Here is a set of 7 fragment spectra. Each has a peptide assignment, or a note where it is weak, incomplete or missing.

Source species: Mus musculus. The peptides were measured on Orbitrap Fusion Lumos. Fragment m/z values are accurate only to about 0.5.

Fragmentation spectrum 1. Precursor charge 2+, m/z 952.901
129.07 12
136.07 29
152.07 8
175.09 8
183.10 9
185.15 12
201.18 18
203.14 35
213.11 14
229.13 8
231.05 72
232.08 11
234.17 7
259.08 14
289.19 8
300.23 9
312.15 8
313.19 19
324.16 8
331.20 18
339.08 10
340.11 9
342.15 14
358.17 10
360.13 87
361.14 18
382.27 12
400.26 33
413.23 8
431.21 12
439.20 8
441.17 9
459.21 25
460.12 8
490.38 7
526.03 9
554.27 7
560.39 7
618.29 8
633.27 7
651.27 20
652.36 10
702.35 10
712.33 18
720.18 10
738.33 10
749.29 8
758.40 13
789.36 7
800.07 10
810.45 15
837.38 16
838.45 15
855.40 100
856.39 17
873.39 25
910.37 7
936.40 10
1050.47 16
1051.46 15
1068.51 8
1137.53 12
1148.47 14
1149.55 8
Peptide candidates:
1. TEEVLS(+79.97)PDGSPSKS(+79.97)PSK, 0.55
2. TEEVLSPDGS(+79.97)PSKS(+79.97)PSK, 0.30
3. TEEVLSPDGS(+79.97)PS(+79.97)KSPSK, 0.10
Identified fragments for the first candidate:
129.07 12 y1-H2O
136.07 29 ?
152.07 8 ?
175.09 8 ?
183.10 9 ?
185.15 12 ?
201.18 18 ?
203.14 35 a2
213.11 14 b2-H2O
229.13 8 ?
231.05 72 b2
232.08 11 ?
234.17 7 y2
259.08 14 ?
289.19 8 ?
300.23 9 ?
312.15 8 ?
313.19 19 y3-H2O
324.16 8 ?
331.20 18 y3
339.08 10 ?
340.11 9 ?
342.15 14 b3-H2O
358.17 10 ?
360.13 87 b3
361.14 18 b3 M+1
382.27 12 ?
400.26 33 y4-H3PO4
413.23 8 ?
431.21 12 a4
439.20 8 ?
441.17 9 b4-H2O
459.21 25 b4
460.12 8 b4 M+1
490.38 7 ?
526.03 9 ?
554.27 7 b5-H2O
560.39 7 ?
618.29 8 y12-H3PO4++
633.27 7 ?
651.27 20 ?
652.36 10 ?
702.35 10 ?
712.33 18 y7-H3PO4
720.18 10 ?
738.33 10 b7-H3PO4
749.29 8 ?
758.40 13 ?
789.36 7 y15-H3PO4++
800.07 10 ?
810.45 15 y7
837.38 16 ?
838.45 15 ?
855.40 100 ?
856.39 17 ?
873.39 25 ?
910.37 7 b9-H3PO4
936.40 10 y9-H2O
1050.47 16 ?
1051.46 15 ?
1068.51 8 y11-H3PO4
1137.53 12 ?
1148.47 14 y11-H2O
1149.55 8 ?

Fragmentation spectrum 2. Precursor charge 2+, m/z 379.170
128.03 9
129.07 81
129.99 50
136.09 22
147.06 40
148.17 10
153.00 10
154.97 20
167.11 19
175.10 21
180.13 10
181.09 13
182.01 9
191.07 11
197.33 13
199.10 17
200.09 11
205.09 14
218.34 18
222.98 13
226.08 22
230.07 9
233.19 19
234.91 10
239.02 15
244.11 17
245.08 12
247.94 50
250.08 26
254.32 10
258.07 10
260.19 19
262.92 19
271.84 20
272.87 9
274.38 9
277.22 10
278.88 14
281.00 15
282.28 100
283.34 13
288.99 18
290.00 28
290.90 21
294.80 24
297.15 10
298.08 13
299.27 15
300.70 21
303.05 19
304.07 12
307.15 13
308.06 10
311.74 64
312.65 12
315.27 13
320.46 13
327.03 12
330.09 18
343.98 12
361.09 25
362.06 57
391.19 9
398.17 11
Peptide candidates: unknown

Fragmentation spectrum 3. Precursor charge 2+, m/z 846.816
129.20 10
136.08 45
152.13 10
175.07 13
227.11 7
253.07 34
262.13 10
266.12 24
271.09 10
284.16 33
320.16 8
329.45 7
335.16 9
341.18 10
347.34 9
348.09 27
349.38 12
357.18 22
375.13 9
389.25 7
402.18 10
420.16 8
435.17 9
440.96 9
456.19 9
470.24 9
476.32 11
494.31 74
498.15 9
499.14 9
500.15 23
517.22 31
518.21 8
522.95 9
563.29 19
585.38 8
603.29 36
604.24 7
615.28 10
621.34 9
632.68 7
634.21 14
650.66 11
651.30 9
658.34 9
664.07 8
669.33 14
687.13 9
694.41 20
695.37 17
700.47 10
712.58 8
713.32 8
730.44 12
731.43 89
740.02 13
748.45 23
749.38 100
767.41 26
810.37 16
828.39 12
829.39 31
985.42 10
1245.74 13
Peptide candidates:
1. HDTSASTQS(+79.97)T(+79.97)PASSR, 0.70
2. HDTSAS(+79.97)TQST(+79.97)PASSR, 0.10
3. HDTS(+79.97)ASTQST(+79.97)PASSR, 0.05
4. anything else, 0.15
Identified fragments for the first candidate:
129.20 10 ?
136.08 45 ?
152.13 10 ?
175.07 13 y1
227.11 7 ?
253.07 34 b2
262.13 10 y2
266.12 24 ?
271.09 10 ?
284.16 33 ?
320.16 8 ?
329.45 7 ?
335.16 9 ?
341.18 10 ?
347.34 9 ?
348.09 27 ?
349.38 12 y3
357.18 22 ?
375.13 9 ?
389.25 7 ?
402.18 10 y4-H2O
420.16 8 y4
435.17 9 ?
440.96 9 b4
456.19 9 ?
470.24 9 ?
476.32 11 ?
494.31 74 b5-H2O
498.15 9 ?
499.14 9 ?
500.15 23 y5-NH3
517.22 31 y5
518.21 8 y5 M+1
522.95 9 ?
563.29 19 ?
585.38 8 ?
603.29 36 ?
604.24 7 ?
615.28 10 ?
621.34 9 y12-H3PO4++
632.68 7 ?
634.21 14 ?
650.66 11 ?
651.30 9 ?
658.34 9 ?
664.07 8 ?
669.33 14 ?
687.13 9 ?
694.41 20 ?
695.37 17 ?
700.47 10 ?
712.58 8 ?
713.32 8 ?
730.44 12 ?
731.43 89 ?
740.02 13 ?
748.45 23 ?
749.38 100 ?
767.41 26 y7-H3PO4
810.37 16 b8-H2O
828.39 12 b8
829.39 31 ?
985.42 10 ?
1245.74 13 ?

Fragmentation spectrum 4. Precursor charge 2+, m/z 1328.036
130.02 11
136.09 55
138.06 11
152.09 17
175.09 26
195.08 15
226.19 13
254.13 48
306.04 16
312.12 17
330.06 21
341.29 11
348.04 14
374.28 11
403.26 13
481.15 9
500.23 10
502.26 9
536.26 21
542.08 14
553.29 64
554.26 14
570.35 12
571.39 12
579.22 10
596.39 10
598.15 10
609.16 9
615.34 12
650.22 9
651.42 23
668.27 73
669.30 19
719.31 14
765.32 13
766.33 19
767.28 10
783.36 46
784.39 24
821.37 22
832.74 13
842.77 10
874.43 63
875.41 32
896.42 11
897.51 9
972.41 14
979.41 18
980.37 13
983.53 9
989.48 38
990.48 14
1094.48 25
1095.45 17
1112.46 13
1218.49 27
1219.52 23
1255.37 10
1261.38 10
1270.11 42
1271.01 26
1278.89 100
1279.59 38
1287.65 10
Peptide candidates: unidentified

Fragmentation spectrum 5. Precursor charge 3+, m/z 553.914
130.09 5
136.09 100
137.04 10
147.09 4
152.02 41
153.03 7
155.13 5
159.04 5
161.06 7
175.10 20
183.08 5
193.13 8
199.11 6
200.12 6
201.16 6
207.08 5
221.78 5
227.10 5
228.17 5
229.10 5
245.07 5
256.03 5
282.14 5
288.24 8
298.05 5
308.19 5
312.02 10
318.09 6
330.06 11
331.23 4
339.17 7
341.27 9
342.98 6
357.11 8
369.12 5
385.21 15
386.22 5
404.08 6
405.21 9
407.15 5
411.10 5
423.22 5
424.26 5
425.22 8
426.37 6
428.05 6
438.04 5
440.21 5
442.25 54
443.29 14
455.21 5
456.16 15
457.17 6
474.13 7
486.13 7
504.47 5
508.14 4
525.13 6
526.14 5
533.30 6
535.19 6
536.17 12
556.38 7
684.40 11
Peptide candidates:
1. TSFSVGS(+79.97)DDELGPIR, 0.30
2. TS(+79.97)FSVGSDDELGPIR, 0.20
3. TSFS(+79.97)VGSDDELGPIR, 0.20
4. T(+79.97)SFSVGSDDELGPIR, 0.15
Identified fragments for the first candidate:
130.09 5 ?
136.09 100 ?
137.04 10 ?
147.09 4 ?
152.02 41 ?
153.03 7 ?
155.13 5 ?
159.04 5 ?
161.06 7 a2
175.10 20 y1
183.08 5 ?
193.13 8 y3++
199.11 6 ?
200.12 6 ?
201.16 6 ?
207.08 5 ?
221.78 5 ?
227.10 5 ?
228.17 5 ?
229.10 5 ?
245.07 5 ?
256.03 5 ?
282.14 5 ?
288.24 8 y2
298.05 5 ?
308.19 5 a3
312.02 10 ?
318.09 6 b3-H2O
330.06 11 ?
331.23 4 ?
339.17 7 ?
341.27 9 ?
342.98 6 ?
357.11 8 ?
369.12 5 ?
385.21 15 y3
386.22 5 y3 M+1
404.08 6 ?
405.21 9 b4-H2O
407.15 5 ?
411.10 5 ?
423.22 5 b4
424.26 5 y4-H2O
425.22 8 ?
426.37 6 ?
428.05 6 ?
438.04 5 ?
440.21 5 ?
442.25 54 y4
443.29 14 y4 M+1
455.21 5 ?
456.16 15 ?
457.17 6 ?
474.13 7 ?
486.13 7 ?
504.47 5 ?
508.14 4 ?
525.13 6 ?
526.14 5 ?
533.30 6 ?
535.19 6 ?
536.17 12 ?
556.38 7 ?
684.40 11 y6

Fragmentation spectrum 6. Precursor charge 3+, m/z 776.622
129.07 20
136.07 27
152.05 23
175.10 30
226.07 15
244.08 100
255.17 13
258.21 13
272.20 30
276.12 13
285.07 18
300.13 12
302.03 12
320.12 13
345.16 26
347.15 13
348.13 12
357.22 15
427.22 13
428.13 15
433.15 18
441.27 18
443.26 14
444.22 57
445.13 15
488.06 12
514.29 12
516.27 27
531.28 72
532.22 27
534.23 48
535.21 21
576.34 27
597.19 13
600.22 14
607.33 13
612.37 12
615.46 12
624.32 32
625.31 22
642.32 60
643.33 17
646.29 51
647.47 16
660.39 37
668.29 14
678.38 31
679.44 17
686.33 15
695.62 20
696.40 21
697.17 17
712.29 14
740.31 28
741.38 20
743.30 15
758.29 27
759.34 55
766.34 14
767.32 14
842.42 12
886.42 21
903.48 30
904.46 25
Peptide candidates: unidentified

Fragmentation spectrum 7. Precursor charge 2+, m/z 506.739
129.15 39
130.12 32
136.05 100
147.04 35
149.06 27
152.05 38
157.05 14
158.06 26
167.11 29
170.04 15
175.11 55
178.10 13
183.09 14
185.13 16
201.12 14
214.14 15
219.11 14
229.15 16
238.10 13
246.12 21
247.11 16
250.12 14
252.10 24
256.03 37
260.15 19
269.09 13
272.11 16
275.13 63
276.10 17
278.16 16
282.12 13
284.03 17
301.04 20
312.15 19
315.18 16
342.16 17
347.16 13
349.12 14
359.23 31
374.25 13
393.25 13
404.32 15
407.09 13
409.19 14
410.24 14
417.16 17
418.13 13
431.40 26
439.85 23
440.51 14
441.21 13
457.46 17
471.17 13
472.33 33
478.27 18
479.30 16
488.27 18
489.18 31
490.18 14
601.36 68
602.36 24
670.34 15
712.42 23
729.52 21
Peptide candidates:
1. LAELET(+79.97)TR, 0.90
2. LAELETT(+79.97)R, 0.05
Identified fragments for the first candidate:
129.15 39 ?
130.12 32 ?
136.05 100 ?
147.04 35 ?
149.06 27 ?
152.05 38 ?
157.05 14 a2 or y1-H2O
158.06 26 ?
167.11 29 b2-H2O
170.04 15 ?
175.11 55 y1
178.10 13 ?
183.09 14 ?
185.13 16 b2
201.12 14 ?
214.14 15 ?
219.11 14 ?
229.15 16 ?
238.10 13 ?
246.12 21 ?
247.11 16 ?
250.12 14 ?
252.10 24 ?
256.03 37 ?
260.15 19 ?
269.09 13 ?
272.11 16 ?
275.13 63 ?
276.10 17 ?
278.16 16 ?
282.12 13 ?
284.03 17 ?
301.04 20 ?
312.15 19 ?
315.18 16 ?
342.16 17 ?
347.16 13 ?
349.12 14 ?
359.23 31 y3-H3PO4
374.25 13 ?
393.25 13 ?
404.32 15 ?
407.09 13 ?
409.19 14 b4-H2O
410.24 14 ?
417.16 17 ?
418.13 13 ?
431.40 26 ?
439.85 23 ?
440.51 14 ?
441.21 13 ?
457.46 17 ?
471.17 13 ?
472.33 33 ?
478.27 18 ?
479.30 16 ?
488.27 18 y4-H3PO4
489.18 31 ?
490.18 14 ?
601.36 68 y5-H3PO4
602.36 24 y5-H3PO4 M+1
670.34 15 ?
712.42 23 ?
729.52 21 ?